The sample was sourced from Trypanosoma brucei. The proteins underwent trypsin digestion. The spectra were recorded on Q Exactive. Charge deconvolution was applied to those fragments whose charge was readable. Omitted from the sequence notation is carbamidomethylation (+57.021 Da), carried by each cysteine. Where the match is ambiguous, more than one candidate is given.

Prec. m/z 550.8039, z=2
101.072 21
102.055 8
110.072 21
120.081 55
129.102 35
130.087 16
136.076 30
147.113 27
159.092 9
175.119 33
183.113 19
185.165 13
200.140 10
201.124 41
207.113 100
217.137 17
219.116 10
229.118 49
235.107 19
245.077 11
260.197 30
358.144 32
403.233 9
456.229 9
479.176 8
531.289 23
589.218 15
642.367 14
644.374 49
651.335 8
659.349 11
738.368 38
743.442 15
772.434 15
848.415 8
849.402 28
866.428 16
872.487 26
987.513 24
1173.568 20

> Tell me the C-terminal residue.
Arginine, written R.

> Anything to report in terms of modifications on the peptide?
Modifications to report: none.

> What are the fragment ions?
y1 +R 175.119, y3 +ID 403.233, y4 +Q 531.289, y5 +L 644.374, y6 +V 743.442, y7 +E 872.487, y8 +D 987.513, b2 +LD 229.118, a2 201.124, imm(Q) 101.072, imm(E) 102.055

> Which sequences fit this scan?
LDEVLQIDR, probability 90%

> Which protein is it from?
Uncharacterized protein (Tb04.2H8.570, Q583Z1), residues 49 to 57.

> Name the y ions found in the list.
y1, y3, y4, y5, y6, y7 and y8.